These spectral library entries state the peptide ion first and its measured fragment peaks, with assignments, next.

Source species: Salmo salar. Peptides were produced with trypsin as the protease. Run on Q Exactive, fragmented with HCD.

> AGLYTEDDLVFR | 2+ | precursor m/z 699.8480
136.0756/1.000 <Y immonium>
994.4828/0.751 <y8+>
242.1498/0.449 <b3+>
893.4352/0.375 <y7+>
1157.5463/0.312 <y9+>
764.3922/0.266 <y6+>
534.3395/0.260 <y4+>
649.3667/0.245 <y5+>
175.1190/0.235 <y1+>
322.1878/0.178 <y2+>
129.1024/0.161
247.1078/0.126 <YT-H2O internal>
249.1589/0.125 <LY-CO internal>
197.1279/0.124
120.0810/0.117 <F immonium>
261.1603/0.112
143.1178/0.108 <GL-CO internal>
265.1176/0.104 <YT internal>
421.2537/0.099 <y3+>
377.2164/0.097 <a4+>
237.1231/0.085 <YT-CO internal>
570.2703/0.077 <y9-H2O++>
1139.5223/0.074
201.1237/0.064
104.0532/0.064
147.1128/0.062
233.1647/0.062
129.0656/0.061 <b2+>
360.1918/0.061
173.1282/0.059
192.1020/0.059
1004.4592/0.056
159.0914/0.054
130.0866/0.053
216.0803/0.050
875.4216/0.049 <y7-H2O+>
101.0713/0.049 <a2+>
976.4647/0.047 <y8-H2O+>
171.1128/0.044 <GL internal>
110.0712/0.044
214.1552/0.043 <a3+>
240.1346/0.042
119.0493/0.037
110.5000/0.037
185.0916/0.036
305.1591/0.035 <y2-NH3+>
102.0555/0.033 <E immonium>
226.1189/0.033
292.1274/0.032
223.1082/0.031
326.1339/0.030
405.2143/0.028 <b4+>
231.0959/0.027 <TE internal>
224.1390/0.027 <b3-H2O+>
110.4933/0.027
215.1387/0.026
325.1866/0.026
733.3717/0.025
213.0871/0.025 <TE-H2O internal>
158.0933/0.024 <y1-NH3+>
241.0822/0.024
239.1026/0.024
226.1548/0.023
932.4368/0.022
417.2100/0.021
204.1347/0.021
141.1013/0.020
678.3226/0.020
343.2002/0.020
277.1537/0.020 <LY internal>
182.0825/0.020
346.1243/0.020 <TED internal>
159.1135/0.020
850.5486/0.020
215.3099/0.020
175.0716/0.019
130.0658/0.019
230.1134/0.018
315.2048/0.018
113.5378/0.017
200.7856/0.016
140.0808/0.016
159.0770/0.016
Probability: 99%

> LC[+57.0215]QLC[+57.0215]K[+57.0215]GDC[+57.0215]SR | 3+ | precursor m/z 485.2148
131.1178/1.000
594.2296/0.875 <y5+>
582.2518/0.680 <y9-NH3++>
133.0428/0.552 <C(cam) immonium>
289.0963/0.471 <C[+57.0215]Q internal>
422.1808/0.465 <y3+>
470.1898/0.353 <y7++>
939.3793/0.331 <y7+>
178.0641/0.309
779.3472/0.290 <y6+>
274.1219/0.279 <b2+>
581.7600/0.267 <y9-H2O++>
670.7756/0.265 <y10++>
257.0956/0.253
129.1022/0.239
390.1755/0.235 <y6++>
526.7344/0.234 <y8++>
402.1790/0.233 <b3+>
246.1277/0.216 <a2+>
175.1187/0.207 <y1+>
157.1333/0.175
197.1285/0.164
214.1546/0.139 <QL-CO internal>
181.0607/0.138
940.3713/0.136
101.0712/0.127 <Q immonium>
196.1442/0.125
607.7484/0.123
329.1266/0.116
169.0968/0.111
559.7369/0.111
1052.4581/0.107 <y8+>
272.0687/0.105
102.0916/0.103
537.2043/0.093 <y4+>
186.1240/0.089
224.1388/0.088
385.1537/0.084 <b3-NH3+>
158.0918/0.083 <y1-NH3+>
497.2531/0.083 <b4-H2O+>
359.1513/0.079
346.1526/0.079 <C[+57.0215]K[+57.0215] internal>
262.1508/0.078 <y2+>
147.1127/0.076
448.1848/0.074
244.0733/0.074
141.1022/0.071
590.7547/0.070 <y9++>
242.1511/0.069 <QL internal>
198.0869/0.067
549.2873/0.065
212.0738/0.062
113.1077/0.060
461.6774/0.060 <y7-NH3++>
594.1339/0.053
524.2831/0.052
130.0862/0.052
573.7339/0.052
662.2636/0.051 <y10-NH3++>
441.5163/0.051
271.0875/0.051
210.0255/0.050
724.3269/0.050
225.1238/0.049
110.0721/0.049
653.7508/0.049
312.1012/0.049
709.0591/0.049
136.0749/0.048
168.1011/0.048
302.1953/0.045
628.2668/0.043
162.0965/0.043
109.3061/0.042
135.1457/0.041
203.9331/0.041
116.0170/0.039
Probability: 90%

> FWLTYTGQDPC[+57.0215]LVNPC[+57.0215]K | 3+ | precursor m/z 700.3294
404.1967/1.000 <y3+>
120.0811/0.833 <F immonium>
334.1549/0.660 <b2+>
234.1239/0.650
258.0911/0.561 <PC[+57.0215] internal>
175.0867/0.512
306.1604/0.443 <a2+>
494.2415/0.419 <y8++>
518.2399/0.399 <y4+>
987.4762/0.388 <y8+>
136.0759/0.302 <Y immonium>
617.3080/0.283 <y5+>
147.1127/0.267 <y1+>
230.0960/0.259 <PC[+57.0215]-CO internal>
115.0872/0.254
159.0918/0.242 <W immonium>
890.4224/0.239 <y7+>
187.0872/0.205
307.1406/0.197 <y2+>
730.3912/0.195 <y6+>
402.1638/0.171 <TGQD internal>
371.1754/0.170 <PC[+57.0215]L internal>
129.1024/0.155 <y1-H2O+>
186.0877/0.150 <GQ internal>
584.2839/0.146 <PC[+57.0215]LVN internal>
284.0884/0.146
237.1242/0.141 <TY-CO internal>
133.0431/0.134 <C(cam) immonium>
130.0865/0.132 <y1-NH3+>
501.2136/0.132 <y4-NH3+>
244.0936/0.128 <QD internal>
265.1185/0.116 <TY internal>
447.2373/0.109 <b3+>
548.2830/0.108 <b4+>
215.1392/0.108 <LT internal>
189.1023/0.104
301.1148/0.104 <GQD internal>
101.0714/0.102 <Q immonium>
130.0658/0.099
1137.4971/0.098
500.2311/0.097 <y4-H2O+>
565.2260/0.094
185.0917/0.093
383.2083/0.091
569.2515/0.083
470.2433/0.081 <PC[+57.0215]LV internal>
530.2748/0.077 <b4-H2O+>
486.2027/0.077 <DPC[+57.0215]L internal>
373.1161/0.077 <DPC[+57.0215] internal>
1102.4873/0.076
132.0807/0.075
289.1341/0.071 <y2-H2O+>
227.0668/0.070
169.0608/0.069
207.1129/0.068
360.1929/0.066
282.1073/0.064
159.0780/0.063 <TG internal>
120.0730/0.061
386.1856/0.061 <y3-H2O+>
794.3836/0.061 <b6-H2O+>
129.0665/0.060
167.0813/0.060
580.2534/0.059
397.7007/0.059
187.0717/0.058
366.1676/0.055 <TYT internal>
157.0975/0.055
334.1920/0.054
727.3287/0.054
149.0745/0.053
143.1180/0.052
394.1734/0.052
300.1174/0.051
547.2145/0.050
230.1156/0.050
1561.9296/0.050
216.0988/0.050 <QD-CO internal>
187.1442/0.049 <LT-CO internal>
262.1190/0.049
552.2505/0.049
385.1332/0.049
330.1808/0.048
226.0823/0.048
534.2363/0.048
116.0710/0.047
1282.8638/0.046
339.1694/0.046
287.1352/0.044 <TGQ internal>
294.1806/0.044
228.1356/0.043
353.4139/0.041
895.3515/0.041
260.1067/0.041
283.1435/0.040
356.1211/0.040
243.1333/0.038
103.0549/0.038
170.0599/0.038
524.1219/0.037
Probability: 99%

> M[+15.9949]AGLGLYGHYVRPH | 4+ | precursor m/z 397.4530
136.0755/1.000 <Y immonium>
671.3610/0.500 <y5+>
110.0716/0.467 <H immonium>
195.0875/0.430 <GH internal>
382.2080/0.351 <b5-CH4SO+>
404.7126/0.334 <y6++>
433.2239/0.307 <y7++>
508.2981/0.245 <y4+>
514.7571/0.243 <y8++>
143.1177/0.229 <GL-CO internal>
147.1124/0.226
130.0864/0.213
129.1021/0.208
648.3870/0.178
535.2986/0.172
336.1834/0.170 <y5++>
309.1558/0.156
620.3864/0.154
358.1480/0.153 <YGH internal>
167.0924/0.130 <GH-CO internal>
178.0604/0.126
534.3044/0.125
219.0789/0.121 <b2+>
191.0846/0.121 <a2+>
495.2917/0.116 <b6-CH4SO+>
305.6874/0.112
252.1343/0.089
415.7065/0.078
343.8414/0.077
301.1285/0.076 <HY internal>
337.8309/0.073
156.0766/0.071 <y1+>
419.2414/0.071 <YVR internal>
446.2208/0.071
347.1773/0.070
253.1296/0.069 <y2+>
122.0714/0.067
276.1003/0.065 <b3+>
171.1131/0.059 <GL internal>
235.1206/0.058 <y2-H2O+>
371.2421/0.056
224.1389/0.055
340.1368/0.055
184.0712/0.053
599.8046/0.052 <y10++>
364.6942/0.048
157.1332/0.048
268.1393/0.047
127.0861/0.047
865.4374/0.044 <y7+>
354.2126/0.044
270.4792/0.044 <y6+++ isotope>
270.1452/0.042 <y6+++>
155.0808/0.042 <b2-CH4SO+>
173.1284/0.041
249.1590/0.041
273.1322/0.040 <HY-CO internal>
120.0809/0.040
565.8588/0.040
1493.7458/0.040
119.0490/0.040
1528.6223/0.040
1588.8354/0.039
1043.2684/0.039
711.8753/0.038 <y13-NH3++>
409.2348/0.038 <y3+>
165.7136/0.037
363.1899/0.037
116.0711/0.037
288.0069/0.035
156.6143/0.033
106.0959/0.032
152.9917/0.031
180.3772/0.031
Probability: 99%

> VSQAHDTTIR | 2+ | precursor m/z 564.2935
514.7594/1.000 <y9++>
129.1022/0.850
742.3829/0.708 <y6+>
605.3246/0.653 <y5+>
101.0713/0.647 <Q immonium>
110.0717/0.638 <H immonium>
813.4189/0.636 <y7+>
175.1190/0.603 <y1+>
371.6961/0.593 <y6++>
490.2968/0.451 <y4+>
462.2389/0.376 <y8-H2O++>
407.2141/0.297 <y7++>
195.0763/0.293
488.2353/0.260
297.1553/0.239 <b3-H2O+>
216.0977/0.211 <SQ internal>
187.1077/0.192 <b2+>
814.4121/0.191
200.1388/0.185
105.0660/0.152
197.1276/0.149
505.7531/0.143 <y9-H2O++>
159.1127/0.141 <a2+>
240.1329/0.140
276.1539/0.139
519.7452/0.136
147.1124/0.134
212.1022/0.134
244.1286/0.133
215.0479/0.129
511.7664/0.127
232.0741/0.125
582.7595/0.122
555.2825/0.122 <precursor-H2O++>
497.2429/0.117
148.0607/0.116
648.2993/0.112
155.0804/0.110
501.7153/0.105
120.0808/0.105
186.1232/0.105
699.3732/0.105
809.3539/0.103
1028.5063/0.103 <y9+>
272.1707/0.101
315.1660/0.098 <b3+>
581.9286/0.097
471.2408/0.096 <y8++>
204.1332/0.094
141.1023/0.093
172.1076/0.091
253.0940/0.087 <HD internal>
114.1214/0.081
253.5103/0.078
198.0217/0.077
142.4144/0.074
100.3000/0.073
136.0878/0.072
129.2594/0.071
Probability: 99%